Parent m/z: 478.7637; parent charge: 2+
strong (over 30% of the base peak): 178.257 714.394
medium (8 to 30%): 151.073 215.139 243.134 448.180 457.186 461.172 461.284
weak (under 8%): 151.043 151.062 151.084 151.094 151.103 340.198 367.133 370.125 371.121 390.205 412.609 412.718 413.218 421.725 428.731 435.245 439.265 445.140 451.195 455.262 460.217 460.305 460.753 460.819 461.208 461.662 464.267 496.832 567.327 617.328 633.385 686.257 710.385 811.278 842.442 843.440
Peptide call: IEFQVHAL 99%
Modified residues: none; Monoisotopic mass: 955.5127 Da; Source protein: Zinc finger protein 106 (ZNF106, Q9H2Y7); Taxon: Homo sapiens; Order taken from the database: H6-A7
Assigned peaks: 215.139: a2; 243.134: b2; 340.198: y3; 390.205: b3; 413.218: b7^2+; 439.265: y4; 567.327: y5; 617.328: b5; 714.394: y6; 843.440: y7

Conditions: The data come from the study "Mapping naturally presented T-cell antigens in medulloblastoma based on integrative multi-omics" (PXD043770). Taxonomy: Homo sapiens. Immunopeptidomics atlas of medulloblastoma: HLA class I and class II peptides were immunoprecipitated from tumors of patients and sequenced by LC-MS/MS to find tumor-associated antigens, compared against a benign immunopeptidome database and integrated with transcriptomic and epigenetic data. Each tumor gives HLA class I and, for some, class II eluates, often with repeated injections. Sample details: material: brain tumor tissue; clinical group: medulloblastoma; extract: HLA class I immunoprecipitation (W6/32). Protease: none. Setup: Orbitrap Fusion Lumos, CID.